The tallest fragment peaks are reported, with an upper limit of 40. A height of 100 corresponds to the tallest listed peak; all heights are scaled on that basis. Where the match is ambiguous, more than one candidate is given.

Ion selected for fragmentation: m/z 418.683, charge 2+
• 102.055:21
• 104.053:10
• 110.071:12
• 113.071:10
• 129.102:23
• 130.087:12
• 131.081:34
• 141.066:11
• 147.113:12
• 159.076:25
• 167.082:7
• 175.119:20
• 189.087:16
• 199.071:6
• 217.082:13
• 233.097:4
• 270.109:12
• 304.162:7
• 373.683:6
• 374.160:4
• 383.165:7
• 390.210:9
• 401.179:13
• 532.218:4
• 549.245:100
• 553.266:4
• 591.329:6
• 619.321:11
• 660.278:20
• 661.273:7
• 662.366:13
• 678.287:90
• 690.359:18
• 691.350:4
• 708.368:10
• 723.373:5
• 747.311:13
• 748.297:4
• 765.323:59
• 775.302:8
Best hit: ASEMNER
Confidence: 0.99
Backbone bonds with an ion: 5 of 6 | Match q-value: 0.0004 | Protein match: Tetratricopeptide repeat protein (Amuc_1443, B2UKZ2) | Residues: 284-290 | Organism: Akkermansia muciniphila | Measured neutral mass: 835.351 Da
Peak labels:
175.119,y1
304.162,y2
549.245,y4
678.287,y5
765.323,y6
383.165,y6^2+
159.076,b2
401.179,y3-NH3
532.218,y4-NH3
660.278,y5-H2O
747.311,y6-H2O
748.297,y6-NH3
374.160,y6-H2O^2+
141.066,b2-H2O
270.109,b3-H2O
131.081,a2
189.087,int. SE-CO
199.071,int. SE-H2O
217.082,int. SE
102.055,E immonium
104.053,M immonium

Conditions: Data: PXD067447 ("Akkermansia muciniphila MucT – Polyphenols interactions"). The sample was prepared from Akkermansia muciniphila ATCC BAA-835. Experimental condition: strain: MucT (ATCC BAA-835); material: cells; medium: basal medium; treatment: vehicle control; time: 21 h. Peptides were produced with trypsin as the protease. The instrument was Orbitrap Exploris 480, and the fragmentation method was HCD.